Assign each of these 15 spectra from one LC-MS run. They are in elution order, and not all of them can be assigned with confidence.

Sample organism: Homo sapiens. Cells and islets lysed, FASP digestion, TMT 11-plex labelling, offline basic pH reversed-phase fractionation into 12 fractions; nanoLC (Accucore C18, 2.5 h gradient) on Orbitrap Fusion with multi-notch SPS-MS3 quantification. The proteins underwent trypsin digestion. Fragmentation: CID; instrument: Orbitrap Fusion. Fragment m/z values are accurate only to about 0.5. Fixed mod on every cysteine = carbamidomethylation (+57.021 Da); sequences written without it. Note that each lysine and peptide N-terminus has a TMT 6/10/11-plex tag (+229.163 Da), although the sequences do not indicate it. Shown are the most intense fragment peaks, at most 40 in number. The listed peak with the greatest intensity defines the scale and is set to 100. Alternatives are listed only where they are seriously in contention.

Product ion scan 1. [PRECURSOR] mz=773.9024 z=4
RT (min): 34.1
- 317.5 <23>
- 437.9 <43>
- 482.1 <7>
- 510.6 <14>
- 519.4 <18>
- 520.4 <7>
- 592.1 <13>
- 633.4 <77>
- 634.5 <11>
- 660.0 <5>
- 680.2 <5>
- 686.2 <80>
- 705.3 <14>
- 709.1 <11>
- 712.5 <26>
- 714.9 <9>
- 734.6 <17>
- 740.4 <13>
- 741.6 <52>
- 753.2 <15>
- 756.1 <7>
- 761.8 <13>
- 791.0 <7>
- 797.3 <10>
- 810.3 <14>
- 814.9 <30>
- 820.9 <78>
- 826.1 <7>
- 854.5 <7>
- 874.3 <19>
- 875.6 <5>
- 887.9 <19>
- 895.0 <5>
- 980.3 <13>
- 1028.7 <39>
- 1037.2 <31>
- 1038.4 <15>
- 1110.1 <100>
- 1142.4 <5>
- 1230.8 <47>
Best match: GPSGPQGP[+15.9949]GGPP[+15.9949]GP[+15.9949]KGNSGEP[+15.9949]GAP[+15.9949]GSK - 25%; or GPSGPQGP[+15.9949]GGP[+15.9949]P[+15.9949]GPKGNSGEP[+15.9949]GAP[+15.9949]GSK - 10%
The fragments leave the site open.
Fragment annotation (top candidate):
* 317.5 = y4 2+
* 437.9 = y7 2+
* 633.4 = y4
* 634.5 = y4 isotope
* 660.0 = y12 2+
* 686.2 = y17 3+
* 705.3 = y18 3+
* 709.1 = b14 2+
* 753.2 = b6
* 761.8 = y20 3+
* 810.3 = b7
* 874.3 = y7
* 887.9 = b15 2+
* 895.0 = y14 2+
* 980.3 = b9
* 1028.7 = y17 2+
* 1037.2 = b10
* 1038.4 = b10 isotope
* 1110.1 = b20 2+
* 1142.4 = y20 2+
* 1230.8 = b23 2+

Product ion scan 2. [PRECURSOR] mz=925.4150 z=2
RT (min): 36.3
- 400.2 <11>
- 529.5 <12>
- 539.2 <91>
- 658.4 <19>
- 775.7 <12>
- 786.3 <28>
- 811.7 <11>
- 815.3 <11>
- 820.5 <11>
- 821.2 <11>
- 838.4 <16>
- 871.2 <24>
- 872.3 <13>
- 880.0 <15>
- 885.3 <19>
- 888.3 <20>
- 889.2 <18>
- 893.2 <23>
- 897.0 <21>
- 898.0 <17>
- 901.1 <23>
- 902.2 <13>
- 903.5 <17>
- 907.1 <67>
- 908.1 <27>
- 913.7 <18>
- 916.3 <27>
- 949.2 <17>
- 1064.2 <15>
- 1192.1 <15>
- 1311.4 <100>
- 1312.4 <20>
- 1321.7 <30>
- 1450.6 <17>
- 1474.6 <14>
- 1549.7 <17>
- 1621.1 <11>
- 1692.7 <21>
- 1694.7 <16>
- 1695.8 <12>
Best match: AVEEQYSCDYGSGR - 99%
Fragment annotation:
* 400.2 = b2
* 529.5 = b3
* 539.2 = y5
* 658.4 = b4
* 775.7 = y13 2+
* 786.3 = b5
* 901.1 = y8
* 902.2 = y8 isotope
* 916.3 = prec-H2O 2+
* 1064.2 = y9
* 1311.4 = b9
* 1312.4 = b9 isotope
* 1321.7 = y11
* 1450.6 = y12
* 1474.6 = b10
* 1549.7 = y13

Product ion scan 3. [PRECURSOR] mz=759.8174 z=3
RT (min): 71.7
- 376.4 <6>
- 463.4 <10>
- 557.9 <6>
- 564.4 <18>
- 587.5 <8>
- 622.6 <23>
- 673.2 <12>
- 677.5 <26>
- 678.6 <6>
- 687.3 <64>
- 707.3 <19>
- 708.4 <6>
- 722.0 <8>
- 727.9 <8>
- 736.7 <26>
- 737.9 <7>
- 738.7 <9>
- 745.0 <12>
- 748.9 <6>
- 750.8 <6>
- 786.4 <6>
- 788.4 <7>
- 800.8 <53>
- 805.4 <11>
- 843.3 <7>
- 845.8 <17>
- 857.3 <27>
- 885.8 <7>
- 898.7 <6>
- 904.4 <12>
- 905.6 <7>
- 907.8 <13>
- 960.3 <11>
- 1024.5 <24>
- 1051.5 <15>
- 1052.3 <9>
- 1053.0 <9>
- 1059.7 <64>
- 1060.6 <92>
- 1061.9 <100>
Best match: KGIKEEVQLTSK picked at isotope +1 - 99%
Fragment annotation:
* 376.4 = y1
* 463.4 = y2
* 557.9 = b4 2+
* 564.4 = y3
* 587.5 = b1
* 622.6 = b5 2+
* 677.5 = y4
* 678.6 = y4 isotope
* 687.3 = b6 2+
* 736.7 = b7 2+
* 800.8 = b8 2+
* 845.8 = y11 2+
* 857.3 = b9 2+
* 898.7 = b10-H2O 2+
* 907.8 = b10 2+

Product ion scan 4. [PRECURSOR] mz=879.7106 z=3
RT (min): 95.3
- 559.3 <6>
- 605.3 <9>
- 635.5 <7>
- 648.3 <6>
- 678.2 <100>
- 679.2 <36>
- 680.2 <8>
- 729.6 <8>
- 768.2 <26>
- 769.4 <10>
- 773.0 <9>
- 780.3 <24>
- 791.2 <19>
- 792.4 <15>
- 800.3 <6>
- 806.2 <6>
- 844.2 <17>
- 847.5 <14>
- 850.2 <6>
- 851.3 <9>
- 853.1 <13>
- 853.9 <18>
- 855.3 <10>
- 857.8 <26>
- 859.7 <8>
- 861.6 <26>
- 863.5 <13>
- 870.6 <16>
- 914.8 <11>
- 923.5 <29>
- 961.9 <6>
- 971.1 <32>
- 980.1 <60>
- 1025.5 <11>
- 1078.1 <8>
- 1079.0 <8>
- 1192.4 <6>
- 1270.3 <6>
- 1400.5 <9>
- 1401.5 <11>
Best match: SNSSYLGSDEMGSGDELPCDMR picked at isotope +1 - 90%
Fragment annotation:
* 605.3 = b4
* 678.2 = y5
* 679.2 = y5 isotope
* 729.6 = b12 2+
* 768.2 = b5
* 769.4 = b5 isotope
* 773.0 = b13 2+
* 791.2 = y6
* 806.2 = y14 2+
* 923.5 = b16 2+
* 971.1 = b17-H2O 2+
* 980.1 = b17 2+
* 1025.5 = b8
* 1400.5 = b11

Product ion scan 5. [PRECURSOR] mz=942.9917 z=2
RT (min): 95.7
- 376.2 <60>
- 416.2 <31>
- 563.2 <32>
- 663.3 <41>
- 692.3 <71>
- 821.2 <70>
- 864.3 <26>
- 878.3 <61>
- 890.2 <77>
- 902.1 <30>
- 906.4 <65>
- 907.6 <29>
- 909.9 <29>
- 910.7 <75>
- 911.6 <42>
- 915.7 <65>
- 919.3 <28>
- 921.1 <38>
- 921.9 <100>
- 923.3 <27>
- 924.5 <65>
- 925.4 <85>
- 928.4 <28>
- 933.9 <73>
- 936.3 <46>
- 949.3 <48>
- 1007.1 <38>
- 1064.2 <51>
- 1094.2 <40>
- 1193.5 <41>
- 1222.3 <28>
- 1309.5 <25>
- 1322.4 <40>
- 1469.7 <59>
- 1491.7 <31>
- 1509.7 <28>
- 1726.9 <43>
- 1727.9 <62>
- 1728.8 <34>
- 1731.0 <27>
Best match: WFEEN[+0.9840]ASQSTVK - 99%
Fragment annotation:
* 376.2 = y1
* 416.2 = b1
* 563.2 = b2
* 663.3 = y4
* 692.3 = b3
* 821.2 = b4
* 878.3 = y6
* 919.3 = b5-NH3
* 933.9 = prec-H2O 2+
* 936.3 = b5
* 949.3 = y7
* 1007.1 = b6
* 1064.2 = y8
* 1094.2 = b7
* 1193.5 = y9
* 1222.3 = b8
* 1309.5 = b9
* 1322.4 = y10
* 1469.7 = y11
* 1509.7 = b11

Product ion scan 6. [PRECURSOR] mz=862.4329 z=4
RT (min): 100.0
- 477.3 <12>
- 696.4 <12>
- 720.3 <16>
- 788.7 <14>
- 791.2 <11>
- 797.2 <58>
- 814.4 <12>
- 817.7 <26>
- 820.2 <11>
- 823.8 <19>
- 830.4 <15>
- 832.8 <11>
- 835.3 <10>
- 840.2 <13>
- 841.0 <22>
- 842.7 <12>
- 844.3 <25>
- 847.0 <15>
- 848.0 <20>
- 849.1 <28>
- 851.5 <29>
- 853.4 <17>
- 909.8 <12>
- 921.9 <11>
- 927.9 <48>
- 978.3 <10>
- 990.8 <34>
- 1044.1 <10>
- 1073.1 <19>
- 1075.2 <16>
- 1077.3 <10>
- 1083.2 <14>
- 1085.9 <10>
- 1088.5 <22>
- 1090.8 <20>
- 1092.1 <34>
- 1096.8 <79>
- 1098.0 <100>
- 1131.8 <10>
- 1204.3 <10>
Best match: SCSGVEFSTSGSSNTDTGKVTGTLETK and a sodium ion in place of a proton (+21.982 Da), position not fixed by the fragments - 40%
Fragment annotation:
* 720.3 = b5
* 788.7 = y19 3+
* 797.2 = y11 2+
* 817.7 = y20 3+
* 820.2 = y5
* 849.1 = b6
* 909.8 = y22 3+
* 927.9 = b16 2+
* 978.3 = y7 or b17 2+
* 990.8 = y25 3+
* 1044.1 = y26 3+
* 1077.3 = y8
* 1083.2 = b8
* 1088.5 = y17 2+
* 1131.8 = y18 2+

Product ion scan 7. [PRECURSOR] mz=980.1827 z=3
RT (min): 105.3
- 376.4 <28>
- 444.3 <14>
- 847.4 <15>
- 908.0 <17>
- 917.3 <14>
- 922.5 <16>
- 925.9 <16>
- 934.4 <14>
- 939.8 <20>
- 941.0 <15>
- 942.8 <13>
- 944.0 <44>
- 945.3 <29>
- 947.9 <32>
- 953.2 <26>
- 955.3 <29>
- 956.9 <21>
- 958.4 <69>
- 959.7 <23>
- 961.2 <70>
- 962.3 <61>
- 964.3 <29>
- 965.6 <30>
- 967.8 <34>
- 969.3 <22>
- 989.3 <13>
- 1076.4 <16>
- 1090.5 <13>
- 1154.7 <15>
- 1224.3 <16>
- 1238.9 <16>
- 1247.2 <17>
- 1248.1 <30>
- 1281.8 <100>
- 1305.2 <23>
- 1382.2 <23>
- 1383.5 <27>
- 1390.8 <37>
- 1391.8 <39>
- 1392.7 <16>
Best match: VDTTLSDSYNYSGTENLKDK picked at isotope +1 - 80%
Fragment annotation:
* 444.3 = b2
* 945.3 = y12 2+
* 961.2 = b7 or y4
* 989.3 = y13 2+ or b16 2+
* 1090.5 = y15 2+
* 1224.3 = b18 2+
* 1248.1 = y18 2+
* 1281.8 = b19 2+
* 1305.2 = y19 2+

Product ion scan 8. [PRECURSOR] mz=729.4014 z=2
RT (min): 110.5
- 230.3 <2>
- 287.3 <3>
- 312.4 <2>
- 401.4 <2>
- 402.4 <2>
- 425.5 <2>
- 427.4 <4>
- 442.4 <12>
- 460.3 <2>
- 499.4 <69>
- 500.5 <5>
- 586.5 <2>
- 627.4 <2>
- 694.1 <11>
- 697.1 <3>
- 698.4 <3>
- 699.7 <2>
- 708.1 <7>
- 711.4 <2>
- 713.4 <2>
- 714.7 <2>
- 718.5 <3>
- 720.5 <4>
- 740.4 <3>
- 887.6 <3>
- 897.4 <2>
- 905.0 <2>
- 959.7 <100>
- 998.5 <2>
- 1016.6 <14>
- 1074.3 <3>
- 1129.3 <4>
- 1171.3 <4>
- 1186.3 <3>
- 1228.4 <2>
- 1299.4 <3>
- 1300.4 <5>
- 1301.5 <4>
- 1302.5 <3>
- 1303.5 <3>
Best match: GPN[+0.9840]GAIFELGPR - 99%
Fragment annotation:
* 287.3 = b1
* 442.4 = y4
* 499.4 = b3
* 500.5 = b3 isotope
* 586.5 = y11 2+
* 627.4 = b5
* 718.5 = y6
* 720.5 = prec-H2O 2+
* 740.4 = b6
* 887.6 = b7
* 959.7 = y9
* 998.5 = b8-H2O
* 1016.6 = b8

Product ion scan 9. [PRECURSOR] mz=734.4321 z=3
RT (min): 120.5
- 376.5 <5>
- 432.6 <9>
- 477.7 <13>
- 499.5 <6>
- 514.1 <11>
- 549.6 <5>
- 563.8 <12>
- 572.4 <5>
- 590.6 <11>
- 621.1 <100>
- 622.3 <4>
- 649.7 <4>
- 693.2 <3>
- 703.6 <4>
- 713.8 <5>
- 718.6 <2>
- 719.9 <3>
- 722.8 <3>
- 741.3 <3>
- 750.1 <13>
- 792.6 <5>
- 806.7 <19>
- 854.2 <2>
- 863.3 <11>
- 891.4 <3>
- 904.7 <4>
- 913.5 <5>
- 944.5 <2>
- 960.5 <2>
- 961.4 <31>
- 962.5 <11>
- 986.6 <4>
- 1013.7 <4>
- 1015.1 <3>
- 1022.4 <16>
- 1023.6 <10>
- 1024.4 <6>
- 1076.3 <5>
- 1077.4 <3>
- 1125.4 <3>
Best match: FKEYVN[+0.9840]GSNLITK - 85%
Fragment annotation:
* 432.6 = b3 2+
* 514.1 = b4 2+
* 563.8 = b5 2+
* 572.4 = y3-H2O
* 590.6 = y3
* 621.1 = b6 2+
* 693.2 = b8 2+
* 703.6 = y4
* 750.1 = b9 2+
* 806.7 = b10 2+
* 863.3 = b11 2+
* 961.4 = y7
* 962.5 = y7 isotope

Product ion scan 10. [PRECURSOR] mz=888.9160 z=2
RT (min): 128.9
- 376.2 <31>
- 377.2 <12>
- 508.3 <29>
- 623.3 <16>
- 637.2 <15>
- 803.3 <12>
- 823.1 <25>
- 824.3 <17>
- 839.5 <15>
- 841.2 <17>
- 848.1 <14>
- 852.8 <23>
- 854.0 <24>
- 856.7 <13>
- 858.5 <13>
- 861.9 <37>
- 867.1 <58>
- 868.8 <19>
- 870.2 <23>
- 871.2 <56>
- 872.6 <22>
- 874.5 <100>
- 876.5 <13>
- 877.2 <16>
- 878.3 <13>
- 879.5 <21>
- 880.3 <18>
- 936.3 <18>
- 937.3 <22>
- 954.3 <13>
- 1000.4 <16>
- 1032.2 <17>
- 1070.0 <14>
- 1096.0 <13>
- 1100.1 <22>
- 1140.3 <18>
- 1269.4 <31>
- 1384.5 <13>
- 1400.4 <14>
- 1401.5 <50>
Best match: YDEWIYWDSN[+0.9840]R - 40%
Fragment annotation:
* 508.3 = b2
* 637.2 = b3
* 823.1 = b4
* 841.2 = y6
* 936.3 = b5
* 937.3 = y7-NH3
* 954.3 = y7
* 1140.3 = y8
* 1269.4 = y9
* 1384.5 = y10
* 1400.4 = b8

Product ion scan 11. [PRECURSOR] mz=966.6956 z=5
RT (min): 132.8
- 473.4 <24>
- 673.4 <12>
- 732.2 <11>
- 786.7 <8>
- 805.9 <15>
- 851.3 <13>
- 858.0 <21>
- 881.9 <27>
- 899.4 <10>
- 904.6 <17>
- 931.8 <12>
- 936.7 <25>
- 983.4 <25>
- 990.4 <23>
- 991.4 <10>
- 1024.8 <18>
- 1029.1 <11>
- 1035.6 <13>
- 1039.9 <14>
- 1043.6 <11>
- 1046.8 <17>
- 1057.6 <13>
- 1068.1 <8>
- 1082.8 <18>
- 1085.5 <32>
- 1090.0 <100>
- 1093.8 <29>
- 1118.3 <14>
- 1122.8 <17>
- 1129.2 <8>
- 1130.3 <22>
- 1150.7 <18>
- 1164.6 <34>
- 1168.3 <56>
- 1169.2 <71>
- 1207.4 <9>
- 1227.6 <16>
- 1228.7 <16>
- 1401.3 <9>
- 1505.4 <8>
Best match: EAENPEGEEKEAATLEVERPLPM[+15.9949]EVEKNSTPSEPGSGR picked at isotope +3 - 50%; or EAENPEGEEKEAATLEVERP[+15.9949]LPMEVEKNSTPSEPGSGR picked at isotope +3 - 10%; or EAENPEGEEKEAATLEVERPLP[+15.9949]MEVEKNSTPSEPGSGR picked at isotope +3 - 10%; or EAENPEGEEKEAATLEVERPLPMEVEKNSTP[+15.9949]SEPGSGR picked at isotope +3 - 5%
The fragments leave the site open.
Fragment annotation (top candidate):
* 473.4 = y5
* 673.4 = b4
* 786.7 = b10 2+
* 851.3 = b11 2+
* 899.4 = b6
* 1029.1 = b15 2+
* 1085.5 = b8
* 1093.8 = b16 2+
* 1129.2 = y19 2+
* 1207.4 = y20 2+

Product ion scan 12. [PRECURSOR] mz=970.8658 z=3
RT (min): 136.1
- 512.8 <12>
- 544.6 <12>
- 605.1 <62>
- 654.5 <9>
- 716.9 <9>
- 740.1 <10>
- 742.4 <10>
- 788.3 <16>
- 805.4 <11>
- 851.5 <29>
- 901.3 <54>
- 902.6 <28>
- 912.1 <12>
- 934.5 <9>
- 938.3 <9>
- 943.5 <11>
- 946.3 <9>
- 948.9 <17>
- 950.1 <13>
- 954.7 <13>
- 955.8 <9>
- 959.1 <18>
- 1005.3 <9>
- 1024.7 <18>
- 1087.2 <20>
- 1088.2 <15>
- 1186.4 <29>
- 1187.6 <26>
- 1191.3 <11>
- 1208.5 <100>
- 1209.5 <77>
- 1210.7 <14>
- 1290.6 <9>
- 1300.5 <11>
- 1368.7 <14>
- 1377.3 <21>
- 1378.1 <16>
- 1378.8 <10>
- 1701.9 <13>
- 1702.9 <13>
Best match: TQQSNIWVNMGNVPSPNAPLKR picked at isotope +1 - 98%
Fragment annotation:
* 512.8 = y7 2+
* 605.1 = y9 2+
* 654.5 = y10 2+
* 740.1 = y12 2+ or y18-H2O 3+
* 742.4 = y4
* 788.3 = b5
* 805.4 = y13 2+
* 851.5 = b13 2+
* 901.3 = b6
* 912.1 = y15 2+
* 934.5 = b15-H2O 2+
* 943.5 = b15 2+
* 1005.3 = y16 2+
* 1024.7 = y7
* 1087.2 = b7
* 1088.2 = b7 isotope
* 1186.4 = b8
* 1187.6 = b8 isotope
* 1208.5 = y9
* 1209.5 = y9 isotope
* 1290.6 = y10-NH3 or y21 2+
* 1300.5 = b9
* 1368.7 = b21 2+
* 1701.9 = b13
* 1702.9 = b13 isotope

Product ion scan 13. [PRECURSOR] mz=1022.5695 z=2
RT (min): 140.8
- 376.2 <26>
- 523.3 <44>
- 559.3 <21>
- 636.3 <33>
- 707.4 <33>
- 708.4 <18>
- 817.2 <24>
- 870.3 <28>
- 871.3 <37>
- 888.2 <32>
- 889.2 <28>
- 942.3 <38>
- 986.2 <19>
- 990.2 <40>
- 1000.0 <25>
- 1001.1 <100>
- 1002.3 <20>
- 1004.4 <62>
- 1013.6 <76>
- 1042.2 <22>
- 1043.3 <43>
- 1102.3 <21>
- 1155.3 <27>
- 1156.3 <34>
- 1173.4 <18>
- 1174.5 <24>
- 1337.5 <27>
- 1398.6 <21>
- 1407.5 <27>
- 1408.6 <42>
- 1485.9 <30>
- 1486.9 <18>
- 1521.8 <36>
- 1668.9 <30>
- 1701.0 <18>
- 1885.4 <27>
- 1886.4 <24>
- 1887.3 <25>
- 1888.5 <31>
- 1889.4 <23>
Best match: NSQSGN[+0.9840]ALTAYALFK - 60%; or NSQSGNALTAYALFK picked at isotope +1 - 30%
The 1 Da shift has two readings: isotope or deamidation.
Fragment annotation (top candidate):
* 376.2 = y1
* 523.3 = y2
* 559.3 = b3
* 636.3 = y3
* 707.4 = y4
* 708.4 = y4 isotope
* 870.3 = y5
* 871.3 = b7-H2O
* 1013.6 = prec-H2O 2+
* 1042.2 = y7
* 1174.5 = b10
* 1337.5 = b11
* 1398.6 = y11
* 1408.6 = b12
* 1485.9 = y12
* 1486.9 = y12 isotope
* 1521.8 = b13
* 1668.9 = b14
* 1701.0 = y14

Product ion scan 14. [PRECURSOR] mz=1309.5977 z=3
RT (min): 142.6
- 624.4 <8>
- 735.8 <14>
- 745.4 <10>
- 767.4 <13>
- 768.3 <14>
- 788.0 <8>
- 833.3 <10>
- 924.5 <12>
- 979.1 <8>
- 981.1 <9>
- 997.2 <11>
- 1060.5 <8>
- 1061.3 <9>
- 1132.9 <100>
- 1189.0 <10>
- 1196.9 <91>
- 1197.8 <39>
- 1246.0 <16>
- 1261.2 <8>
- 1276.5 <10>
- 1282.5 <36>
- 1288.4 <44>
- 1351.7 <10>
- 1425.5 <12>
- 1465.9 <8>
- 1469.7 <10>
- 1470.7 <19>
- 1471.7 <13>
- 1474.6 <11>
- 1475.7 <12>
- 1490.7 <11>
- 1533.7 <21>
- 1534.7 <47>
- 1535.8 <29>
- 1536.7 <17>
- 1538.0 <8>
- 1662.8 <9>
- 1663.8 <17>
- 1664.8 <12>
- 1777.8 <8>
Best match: GGYYYYHNLETQEGGWDEPPNFVQNSM[+15.9949]QLSR picked at isotope +2 - 65%; or GGYYYYHN[+0.9840]LETQEGGWDEPPNFVQNSM[+15.9949]QLSR picked at isotope +1 - 10%; or GGYYYYHNLETQ[+0.9840]EGGWDEPPNFVQNSM[+15.9949]QLSR picked at isotope +1 - 5%
The 1 Da shift has two readings: isotope or deamidation.
Fragment annotation (top candidate):
* 624.4 = b8 2+
* 745.4 = b10 2+
* 767.4 = y13 2+
* 833.3 = b5
* 924.5 = b13 2+
* 1060.5 = y9-H2O
* 1196.9 = b18 2+
* 1533.7 = y13
* 1662.8 = y14
* 1777.8 = y15

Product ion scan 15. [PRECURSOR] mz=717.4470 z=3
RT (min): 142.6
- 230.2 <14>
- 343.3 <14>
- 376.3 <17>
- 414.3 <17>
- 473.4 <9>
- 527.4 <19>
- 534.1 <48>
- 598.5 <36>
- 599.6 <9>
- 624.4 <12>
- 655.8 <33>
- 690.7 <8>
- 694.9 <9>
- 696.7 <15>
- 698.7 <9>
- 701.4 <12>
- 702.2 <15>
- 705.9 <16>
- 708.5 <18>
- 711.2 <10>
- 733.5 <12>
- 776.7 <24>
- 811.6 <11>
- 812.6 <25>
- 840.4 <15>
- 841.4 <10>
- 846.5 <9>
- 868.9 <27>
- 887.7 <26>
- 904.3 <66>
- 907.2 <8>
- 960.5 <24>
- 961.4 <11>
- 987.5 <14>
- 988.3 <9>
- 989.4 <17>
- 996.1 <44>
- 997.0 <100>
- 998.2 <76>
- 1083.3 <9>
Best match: LALALENEGYIKK picked at isotope +1 - 99%
Fragment annotation:
* 343.3 = b1
* 376.3 = y1
* 414.3 = b2
* 527.4 = b3
* 534.1 = y5 2+
* 598.5 = y6 2+ or b4
* 655.8 = y7 2+
* 733.5 = y2
* 776.7 = y9 2+
* 868.9 = y11 2+
* 887.7 = b12 2+
* 904.3 = y12 2+